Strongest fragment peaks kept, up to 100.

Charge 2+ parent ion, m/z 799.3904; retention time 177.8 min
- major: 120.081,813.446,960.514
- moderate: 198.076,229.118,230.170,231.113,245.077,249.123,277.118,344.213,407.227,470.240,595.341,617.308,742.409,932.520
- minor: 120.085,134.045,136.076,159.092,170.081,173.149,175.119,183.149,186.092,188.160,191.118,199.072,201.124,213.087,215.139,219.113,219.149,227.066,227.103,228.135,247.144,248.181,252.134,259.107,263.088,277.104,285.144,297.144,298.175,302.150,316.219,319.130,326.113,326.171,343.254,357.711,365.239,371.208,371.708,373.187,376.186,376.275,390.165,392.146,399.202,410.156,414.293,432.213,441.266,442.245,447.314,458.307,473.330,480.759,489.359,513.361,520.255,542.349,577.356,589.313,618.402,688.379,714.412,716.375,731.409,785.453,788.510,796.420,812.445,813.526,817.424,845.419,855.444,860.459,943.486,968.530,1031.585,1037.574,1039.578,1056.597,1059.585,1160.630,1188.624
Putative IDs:
#1 [TMT6plex]-NPPGFAFVEFED	99%
Calculated mass: 1596.7663 Da
Precursor error: -0.0 ppm
Explained intensity: 73%
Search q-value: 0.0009
Measured neutral mass: 1596.766 Da
Cleavage: one end was not made by the enzyme
Peaks accounted for: 134.05 (y1); 263.09 (y2); 410.16 (y3); 344.21 (b1); 441.27 (b2); 595.34 (b4); 742.41 (b5); 813.45 (b6); 960.51 (b7); 1059.59 (b8); 1188.62 (b9); 245.08 (y2-H2O); 392.15 (y3-H2O); 796.42 (b6-NH3); 943.49 (b7-NH3); 316.22 (a1); 714.41 (a5); 785.45 (a6); 932.52 (a7); 1031.59 (a8); 1160.63 (a9); 191.12 (internal FA-CO); 201.12 (internal VE-CO); 219.11 (internal FA); 219.15 (internal FV-CO); 229.12 (internal VE); 247.14 (internal FV); 249.12 (internal EF-CO); 252.13 (internal PPG); 259.11 (internal EF-H2O); 277.12 (internal EF); 302.15 (internal PGF); 373.19 (internal PGFA); 376.19 (internal FVE); 399.20 (internal PPGF); 470.24 (internal PPGFA); 520.26 (internal PGFAF); 617.31 (internal PPGFAF); 120.08 (Imm-F); 230.17 (whole tag)

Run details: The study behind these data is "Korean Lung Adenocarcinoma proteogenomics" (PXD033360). In terms of species, the sample is from Homo sapiens. The digest was prepared with trypsin. Instrument: Q Exactive; fragmentation: HCD.